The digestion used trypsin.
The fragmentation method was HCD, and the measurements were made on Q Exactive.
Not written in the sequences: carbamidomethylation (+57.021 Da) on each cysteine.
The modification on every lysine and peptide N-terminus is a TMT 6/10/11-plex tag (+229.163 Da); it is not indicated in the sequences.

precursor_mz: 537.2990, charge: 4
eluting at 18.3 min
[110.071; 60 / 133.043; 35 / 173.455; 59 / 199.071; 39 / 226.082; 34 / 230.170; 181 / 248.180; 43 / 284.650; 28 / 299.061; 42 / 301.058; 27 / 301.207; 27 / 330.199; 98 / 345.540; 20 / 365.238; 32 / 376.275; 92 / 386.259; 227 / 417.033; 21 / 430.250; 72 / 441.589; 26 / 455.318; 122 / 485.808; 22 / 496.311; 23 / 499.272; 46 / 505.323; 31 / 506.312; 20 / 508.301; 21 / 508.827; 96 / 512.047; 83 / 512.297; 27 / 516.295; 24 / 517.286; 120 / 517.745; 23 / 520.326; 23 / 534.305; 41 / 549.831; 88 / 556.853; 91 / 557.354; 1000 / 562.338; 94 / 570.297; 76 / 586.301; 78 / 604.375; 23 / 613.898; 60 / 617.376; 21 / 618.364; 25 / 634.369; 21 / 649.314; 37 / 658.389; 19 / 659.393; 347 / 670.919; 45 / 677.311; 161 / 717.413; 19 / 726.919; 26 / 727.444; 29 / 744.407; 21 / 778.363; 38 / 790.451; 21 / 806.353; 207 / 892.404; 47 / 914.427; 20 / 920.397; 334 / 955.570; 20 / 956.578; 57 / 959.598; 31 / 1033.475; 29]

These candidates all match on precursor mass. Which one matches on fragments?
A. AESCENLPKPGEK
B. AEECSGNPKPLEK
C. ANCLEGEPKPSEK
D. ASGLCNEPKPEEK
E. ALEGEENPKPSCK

A - AESCENLPKPGEK. Looking at matched b and y ions, we get 17 for A, 6 for B, 3 for C, 4 for D and 3 for E.

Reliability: secure
Assignments:
376.275	y1
505.323	y2
562.338	y3
659.393	y4
330.199	y4++
508.827	y5++
557.354	y6++
613.898	y7++
670.919	y8++
301.207	b1
430.250	b2
517.286	b3
677.311	b4
806.353	b5
920.397	b6
1033.475	b7
744.407	b9++
726.919	y9-NH3++
499.272	b3-H2O
649.314	a4
778.363	a5
892.404	a6
455.318	int. PK
133.043	immonium C(cam)
230.170	intact tag